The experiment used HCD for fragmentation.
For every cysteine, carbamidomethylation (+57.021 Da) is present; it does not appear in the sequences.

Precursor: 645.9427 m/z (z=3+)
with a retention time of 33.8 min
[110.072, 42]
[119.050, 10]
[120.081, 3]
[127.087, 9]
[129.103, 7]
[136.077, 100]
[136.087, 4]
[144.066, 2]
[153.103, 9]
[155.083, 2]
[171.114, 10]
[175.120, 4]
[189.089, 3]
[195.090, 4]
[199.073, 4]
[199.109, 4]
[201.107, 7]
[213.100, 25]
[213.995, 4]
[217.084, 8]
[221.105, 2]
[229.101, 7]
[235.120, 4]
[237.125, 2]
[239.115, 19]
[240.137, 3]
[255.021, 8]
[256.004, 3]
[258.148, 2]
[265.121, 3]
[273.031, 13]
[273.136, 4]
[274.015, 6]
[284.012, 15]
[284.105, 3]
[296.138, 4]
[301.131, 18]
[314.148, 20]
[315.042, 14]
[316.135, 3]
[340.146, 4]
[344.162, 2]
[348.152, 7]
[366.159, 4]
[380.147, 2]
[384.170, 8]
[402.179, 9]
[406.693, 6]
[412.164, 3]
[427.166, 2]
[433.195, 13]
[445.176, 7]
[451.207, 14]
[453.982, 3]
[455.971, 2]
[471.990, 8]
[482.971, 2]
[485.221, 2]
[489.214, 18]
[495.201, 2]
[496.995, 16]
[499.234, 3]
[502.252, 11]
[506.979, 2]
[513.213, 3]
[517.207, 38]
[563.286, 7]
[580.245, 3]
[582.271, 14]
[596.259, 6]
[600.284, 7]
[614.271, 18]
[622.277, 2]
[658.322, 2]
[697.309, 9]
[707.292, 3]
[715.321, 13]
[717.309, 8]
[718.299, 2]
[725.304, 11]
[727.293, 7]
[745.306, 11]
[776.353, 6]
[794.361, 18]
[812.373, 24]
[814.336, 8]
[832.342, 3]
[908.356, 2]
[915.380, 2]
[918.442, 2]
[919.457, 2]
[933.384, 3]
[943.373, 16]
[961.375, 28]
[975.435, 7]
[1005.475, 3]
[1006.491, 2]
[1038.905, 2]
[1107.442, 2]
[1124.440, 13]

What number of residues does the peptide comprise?
A total of 16 residues.

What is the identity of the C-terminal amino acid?
G, glycine.

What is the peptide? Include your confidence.
DTYHPMSEYPTYHTHG
P(correct): 99%

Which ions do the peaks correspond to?
m/z 213.10: y2
m/z 314.15: y3
m/z 451.21: y4
m/z 614.27: y5
m/z 715.32: y6
m/z 812.37: y7
m/z 406.69: y7 2+
m/z 975.44: y8
m/z 596.26: y10 2+
m/z 217.08: b2
m/z 380.15: b3
m/z 517.21: b4
m/z 745.31: b6
m/z 832.34: b7
m/z 961.38: b8
m/z 1124.44: b9
m/z 195.09: y2-H2O
m/z 296.14: y3-H2O
m/z 433.20: y4-H2O
m/z 697.31: y6-H2O
m/z 794.36: y7-H2O
m/z 199.07: b2-H2O
m/z 727.29: b6-H2O
m/z 943.37: b8-H2O
m/z 189.09: a2
m/z 489.21: a4
m/z 717.31: a6
m/z 933.38: a8
m/z 171.11: PT-CO internal
m/z 199.11: PT internal
m/z 201.11: PM-CO internal
m/z 221.11: HT-H2O internal
m/z 229.10: PM internal
m/z 235.12: HP internal
m/z 237.13: TY-CO internal
m/z 239.12: HT internal
m/z 265.12: TY internal
m/z 273.14: YH-CO internal
m/z 301.13: YH internal
m/z 316.14: PMS internal
m/z 366.16: HPM internal
m/z 384.17: TYH-H2O internal
m/z 402.18: TYH internal
m/z 445.18: PMSE internal
m/z 499.23: TYHP internal
m/z 600.28: PTYHT internal
m/z 110.07: imm(H)
m/z 136.08: imm(Y)

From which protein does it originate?
Mucin-1 (MUC1, P15941), residues 1201 to 1216.

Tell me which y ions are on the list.
y2, y3, y4, y5, y6, y7, y8 and y10.